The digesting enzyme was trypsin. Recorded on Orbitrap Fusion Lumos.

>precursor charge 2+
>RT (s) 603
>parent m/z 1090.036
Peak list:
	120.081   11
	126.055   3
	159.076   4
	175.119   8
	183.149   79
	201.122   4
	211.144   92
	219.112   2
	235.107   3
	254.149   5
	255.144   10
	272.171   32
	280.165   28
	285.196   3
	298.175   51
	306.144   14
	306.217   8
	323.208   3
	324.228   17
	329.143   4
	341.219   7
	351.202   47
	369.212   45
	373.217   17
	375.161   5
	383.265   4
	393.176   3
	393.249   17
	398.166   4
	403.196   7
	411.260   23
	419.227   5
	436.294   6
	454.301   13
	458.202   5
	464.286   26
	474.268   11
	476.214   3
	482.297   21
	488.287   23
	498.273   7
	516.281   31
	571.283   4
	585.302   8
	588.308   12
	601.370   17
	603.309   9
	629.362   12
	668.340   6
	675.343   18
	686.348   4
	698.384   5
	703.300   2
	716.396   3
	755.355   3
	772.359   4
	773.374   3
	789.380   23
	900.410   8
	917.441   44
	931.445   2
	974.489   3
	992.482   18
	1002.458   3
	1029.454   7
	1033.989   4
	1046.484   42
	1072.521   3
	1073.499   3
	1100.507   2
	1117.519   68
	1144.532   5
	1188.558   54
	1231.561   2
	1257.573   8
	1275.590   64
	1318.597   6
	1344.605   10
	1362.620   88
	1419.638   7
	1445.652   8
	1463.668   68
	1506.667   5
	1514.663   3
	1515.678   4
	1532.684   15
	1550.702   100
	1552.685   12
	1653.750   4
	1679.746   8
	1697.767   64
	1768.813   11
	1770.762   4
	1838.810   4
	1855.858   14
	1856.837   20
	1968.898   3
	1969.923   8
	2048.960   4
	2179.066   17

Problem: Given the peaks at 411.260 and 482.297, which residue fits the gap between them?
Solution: Delta = 71.037; match: alanine (A) (residue mass 71.037).

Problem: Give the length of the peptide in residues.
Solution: It has 21 residues.

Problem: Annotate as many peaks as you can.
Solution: 120.081 [immonium F]; 159.076 [int SA]; 175.119 [y1]; 183.149 [a2]; 201.122 [int IS]; 211.144 [b2]; 219.112 [int AF]; 235.107 [int FS]; 255.144 [y2-NH3]; 272.171 [y2]; 280.165 [int PIS-H2O]; 298.175 [int PIS]; 306.144 [int SAF]; 306.217 [b3-H2O]; 324.228 [b3]; 329.143 [int AEQ]; 369.212 [int PISA]; 373.217 [y3]; 383.265 [a4]; 393.176 [int SAFS]; 393.249 [b4-H2O]; 411.260 [b4]; 419.227 [int ISAF]; 454.301 [a5]; 464.286 [b5-H2O]; 474.268 [y4]; 482.297 [b5]; 516.281 [int PISAF]; 571.283 [y5-NH3]; 588.308 [y5]; 601.370 [a6]; 603.309 [int PISAFS]; 629.362 [b6]; 675.343 [y6]; 698.384 [b7-H2O]; 716.396 [b7]; 772.359 [y7-NH3]; 789.380 [y7]; 900.410 [y8-NH3]; 917.441 [y8]; 1029.454 [y9-NH3]; 1046.484 [y9]; 1117.519 [y10]; 1188.558 [y11]; 1257.573 [y12-H2O]; 1275.590 [y12]; 1344.605 [y13-H2O]; 1362.620 [y13]; 1445.652 [y14-H2O]; 1463.668 [y14]; 1532.684 [y15-H2O]; 1550.702 [y15]; 1679.746 [y16-H2O]; 1697.767 [y16]; 1768.813 [y17]; 1838.810 [y18-NH3]; 2048.960 [y20-NH3]; 2179.066 [p]

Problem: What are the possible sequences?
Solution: IPISAFSTSSAAEQNSNTTPR
Conf.: very strong
Alternatives: none close

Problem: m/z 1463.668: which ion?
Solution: m/z 1463.668: y14, the last 14 residues (TSSAAEQNSNTTPR), charge 1+.

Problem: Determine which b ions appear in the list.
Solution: b2, b3, b4, b5, b6 and b7.

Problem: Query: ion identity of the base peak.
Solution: mz=1550.702; ion=y15; description=the last 15 residues (STSSAAEQNSNTTPR), charge 1+

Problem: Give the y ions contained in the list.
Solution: y1, y2, y3, y4, y5, y6, y7, y8, y9, y10, y11, y12, y13, y14, y15, y16 and y17.